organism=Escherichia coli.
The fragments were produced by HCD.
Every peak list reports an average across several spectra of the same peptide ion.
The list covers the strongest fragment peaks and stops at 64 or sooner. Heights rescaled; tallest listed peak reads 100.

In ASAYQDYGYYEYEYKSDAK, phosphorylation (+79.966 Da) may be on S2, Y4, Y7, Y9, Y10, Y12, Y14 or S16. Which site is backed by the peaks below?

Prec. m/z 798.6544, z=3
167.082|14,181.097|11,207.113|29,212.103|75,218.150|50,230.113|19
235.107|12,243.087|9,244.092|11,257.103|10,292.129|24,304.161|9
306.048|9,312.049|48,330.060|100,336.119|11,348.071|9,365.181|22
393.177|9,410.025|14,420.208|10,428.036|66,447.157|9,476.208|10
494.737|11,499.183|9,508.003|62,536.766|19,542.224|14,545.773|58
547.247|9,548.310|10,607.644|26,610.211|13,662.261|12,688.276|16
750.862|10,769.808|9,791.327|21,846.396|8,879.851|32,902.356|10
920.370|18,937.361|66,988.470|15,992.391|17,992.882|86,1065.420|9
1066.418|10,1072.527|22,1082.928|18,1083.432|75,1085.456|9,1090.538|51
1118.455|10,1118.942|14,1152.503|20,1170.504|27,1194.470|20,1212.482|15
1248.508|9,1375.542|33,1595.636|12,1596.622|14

The evidence from y6 at 791.327 and y7 at 920.370 fits Y14 and not Y12. y4 at 420.208 and y5 at 548.310 can be explained by Y14 but not by S16. Y14 fits y6 at 791.327, y7 at 920.370 and y8 at 1083.432; the alternative, Y10, fails to. Y14 is the modified position, so the peptide reads ASAYQDYGYYEYEY(ph)KSDAK.

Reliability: 99%
What each peak is:
218.150 → y2
420.208 → y4
548.310 → y5
791.327 → y6
920.370 → y7
1083.432 → y8
542.224 → y8++
1212.482 → y9
1375.542 → y10
688.276 → y10++
769.808 → y11++
1595.636 → y12
879.851 → y13++
937.361 → y14++
1082.928 → y16++
1118.455 → y17++
230.113 → b3
393.177 → b4
902.356 → y7-H2O
1065.420 → y8-H2O
1066.418 → y8-NH3
1194.470 → y9-H2O
992.391 → y15-H2O++
992.882 → y15-NH3++
212.103 → b3-H2O
365.181 → a4
207.113 → internal AY-CO
235.107 → internal AY
244.092 → internal QD
292.129 → internal YQ
336.119 → internal DYG
499.183 → internal DYGY
1118.942 → y17++ 13C
1596.622 → y12 13C